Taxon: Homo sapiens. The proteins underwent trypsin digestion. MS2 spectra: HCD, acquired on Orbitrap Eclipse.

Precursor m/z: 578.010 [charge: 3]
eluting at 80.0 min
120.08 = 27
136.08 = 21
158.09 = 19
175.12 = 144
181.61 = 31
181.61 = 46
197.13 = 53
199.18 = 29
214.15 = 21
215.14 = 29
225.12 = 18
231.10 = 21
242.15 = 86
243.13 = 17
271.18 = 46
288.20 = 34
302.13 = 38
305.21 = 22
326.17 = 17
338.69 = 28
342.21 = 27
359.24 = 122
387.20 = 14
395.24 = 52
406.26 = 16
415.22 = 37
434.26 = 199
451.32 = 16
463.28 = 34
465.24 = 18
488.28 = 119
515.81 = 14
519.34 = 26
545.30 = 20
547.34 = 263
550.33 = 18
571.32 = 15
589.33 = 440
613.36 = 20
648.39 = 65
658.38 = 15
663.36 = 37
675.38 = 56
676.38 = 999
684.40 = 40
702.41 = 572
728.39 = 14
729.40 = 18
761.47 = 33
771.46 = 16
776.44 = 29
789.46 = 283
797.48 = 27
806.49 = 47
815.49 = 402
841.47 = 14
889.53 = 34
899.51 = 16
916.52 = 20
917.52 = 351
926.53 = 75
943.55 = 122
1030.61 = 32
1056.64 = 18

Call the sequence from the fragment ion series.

The 3+ precursor ion, m/z 578.010, has neutral mass 1731.008 Da.

The y series goes from the C-terminus, and its starting value is water plus a proton (19.018):
y1 175.12: +156.10 = R
y2 288.20: +113.08 = L/I
y3 359.24: +71.04 = A
y4 488.28: +129.04 = E
y5 589.33: +101.05 = T
y6 702.41: +113.08 = L/I
y7 815.49: +113.08 = L/I
y8 943.55: +128.06 = Q
y9 1056.64: +113.09 = L/I
Interval from the last y ion to the full peptide (MH+): 675.38 = unidentified residues

b series, N-terminal residue first, counted from a proton (1.007):
b1 434.26: +433.25 = E with the terminal +304.21
b2 547.34: +113.08 = L/I
b3 676.38: +129.04 = E
b4 789.46: +113.08 = L/I
b5 917.52: +128.06 = Q
b6 1030.61: +113.09 = L/I

Result: [TMTpro]-ELELQILTEAIR, 1731.010 Da (calculated). The steps do not tell L from I, so the letters chosen there are not shown by the ladders.

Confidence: high
Annotated peaks: b3 (676.38) | y6 (702.41) | y5 (589.33) | y7 (815.49) | b5 (917.52) | b4 (789.46) | b2 (547.34) | b1 (434.26) | y1 (175.12) | y3 (359.24) | y8 (943.55) | y4 (488.28) | int(LQ) (242.15) | y8-NH3 (926.53) | a3 (648.39) | int(LT-H2O) (197.13) | y2-NH3 (271.18) | y6-H2O (684.40) | int(TEA) (302.13) | int(LTEA) (415.22) | y8-H2O²⁺ (463.28) | y2 (288.20) | a4 (761.47) | b6 (1030.61) | int(LT) (215.14) | y7-H2O (797.48) | y3-NH3 (342.21) | a2 (519.34) | intact tag (305.21) | int(TE) (231.10) | int(LQ-CO) (214.15) | y1-NH3 (158.09) | y9 (1056.64) | int(LE-H2O) (225.12) | int(LE) (243.13) | b5-H2O (899.51) | a1 (406.26) | b4-H2O (771.46) | y5-H2O (571.32)
Another precursor seems to contribute: [TMTpro]-ETQILLDLLPDR (3+), giving y3 (387.20) | y5 (613.36) | b3 (663.36) | y6 (728.39) | b4 (776.44) | y7 (841.47) | b5 (889.53)